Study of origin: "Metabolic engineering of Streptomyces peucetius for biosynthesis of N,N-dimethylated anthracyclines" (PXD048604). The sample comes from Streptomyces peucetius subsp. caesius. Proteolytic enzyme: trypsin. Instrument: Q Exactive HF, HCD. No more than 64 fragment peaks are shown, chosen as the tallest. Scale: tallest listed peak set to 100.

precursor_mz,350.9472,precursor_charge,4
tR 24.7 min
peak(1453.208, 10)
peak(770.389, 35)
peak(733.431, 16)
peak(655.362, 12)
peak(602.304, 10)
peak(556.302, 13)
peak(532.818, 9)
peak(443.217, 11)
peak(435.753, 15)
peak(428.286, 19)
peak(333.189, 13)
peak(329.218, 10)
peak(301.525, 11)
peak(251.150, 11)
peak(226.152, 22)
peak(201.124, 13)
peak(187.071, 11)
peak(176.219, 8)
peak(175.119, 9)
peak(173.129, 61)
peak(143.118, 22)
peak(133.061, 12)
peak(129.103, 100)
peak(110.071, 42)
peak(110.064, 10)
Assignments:
immonium H	110.07
y1	133.06
a2	173.13
y2-NH3	187.07
b2	201.12
int. HL	251.15
b3	329.22
b4	428.29
b8++	435.75
int. PAHH	443.22
b10-H2O++	532.82
int. PAHHL	556.30
b7	733.43
Interpretation: TVKVPAHHLVDAN (99%)
Elemental formula: C62H101N19O18
Calculated mass: 1399.7572 Da
Precursor error: +1.8 ppm
Share of listed intensity explained: 48%
Cleavages seen: 6 of 12
Taxon: Streptomyces peucetius
Measured neutral mass: 1399.760 Da
Residues the ladder does not order: T1-V2, P5-H7, L9-A12